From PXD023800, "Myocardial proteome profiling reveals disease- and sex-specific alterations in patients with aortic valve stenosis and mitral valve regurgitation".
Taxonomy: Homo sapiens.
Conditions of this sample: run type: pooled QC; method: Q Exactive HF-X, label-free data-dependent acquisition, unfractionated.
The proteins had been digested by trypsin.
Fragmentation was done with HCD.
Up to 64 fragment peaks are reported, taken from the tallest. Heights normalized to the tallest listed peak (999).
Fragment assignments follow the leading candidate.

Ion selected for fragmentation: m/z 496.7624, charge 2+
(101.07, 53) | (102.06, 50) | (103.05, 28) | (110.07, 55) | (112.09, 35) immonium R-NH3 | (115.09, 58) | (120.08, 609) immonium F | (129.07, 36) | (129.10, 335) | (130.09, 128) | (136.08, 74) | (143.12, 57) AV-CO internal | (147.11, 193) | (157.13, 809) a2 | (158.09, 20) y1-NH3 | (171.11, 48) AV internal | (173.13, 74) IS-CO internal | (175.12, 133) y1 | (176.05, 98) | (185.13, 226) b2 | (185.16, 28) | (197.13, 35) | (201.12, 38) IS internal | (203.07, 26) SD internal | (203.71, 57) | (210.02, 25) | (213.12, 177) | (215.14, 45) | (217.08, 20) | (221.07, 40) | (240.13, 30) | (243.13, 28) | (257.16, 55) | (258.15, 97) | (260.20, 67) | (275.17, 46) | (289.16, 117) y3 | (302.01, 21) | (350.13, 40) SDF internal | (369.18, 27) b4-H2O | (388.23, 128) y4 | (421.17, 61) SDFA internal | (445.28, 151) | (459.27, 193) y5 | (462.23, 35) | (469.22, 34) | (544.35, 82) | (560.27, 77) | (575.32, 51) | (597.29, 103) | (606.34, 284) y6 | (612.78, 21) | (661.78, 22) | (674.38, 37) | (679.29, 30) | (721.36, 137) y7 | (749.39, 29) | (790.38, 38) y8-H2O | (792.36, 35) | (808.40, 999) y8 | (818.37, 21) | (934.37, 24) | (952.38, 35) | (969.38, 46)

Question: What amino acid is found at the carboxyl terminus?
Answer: R = arginine.

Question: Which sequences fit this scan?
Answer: AISDFAVGGR, 99%

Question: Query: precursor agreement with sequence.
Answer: The computed m/z is 496.7616; the error is therefore +1.6 ppm.

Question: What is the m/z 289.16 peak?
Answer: Ion y3 is the peak at m/z 289.16: the last 3 residues (GGR), charge 1+.

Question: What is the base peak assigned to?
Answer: At m/z 808.40 the ion is y8, which denotes the last 8 residues (SDFAVGGR), charge 1+.

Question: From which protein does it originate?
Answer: Laminin subunit gamma-1 (LAMC1, P11047), residues 276 to 285.